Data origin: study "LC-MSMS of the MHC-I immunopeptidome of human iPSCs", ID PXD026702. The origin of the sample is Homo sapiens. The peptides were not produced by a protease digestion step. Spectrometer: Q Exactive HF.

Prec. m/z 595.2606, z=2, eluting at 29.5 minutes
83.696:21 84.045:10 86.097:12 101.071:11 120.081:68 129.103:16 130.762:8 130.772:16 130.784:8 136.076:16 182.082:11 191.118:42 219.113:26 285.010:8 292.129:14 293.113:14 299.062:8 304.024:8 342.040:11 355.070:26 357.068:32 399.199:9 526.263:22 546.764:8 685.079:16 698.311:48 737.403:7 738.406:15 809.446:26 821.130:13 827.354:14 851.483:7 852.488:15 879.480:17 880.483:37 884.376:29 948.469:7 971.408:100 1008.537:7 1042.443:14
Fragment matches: 84.045 is imm(E-H2O), 120.081 is imm(F), 136.076 is imm(Y), 191.118 is a2, 219.113 is b2, 526.263 is y4, 698.311 is y6, 827.354 is y7, 884.376 is y8, 971.408 is y9, 1042.443 is y10
Sequence: FASGEGDYSTR (prob. 99%)
Modified residues: none
Calculated monoisotopic mass: 1188.5047 Da
Matched intensity: 49%
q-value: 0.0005
Neutral mass: 1188.507 Da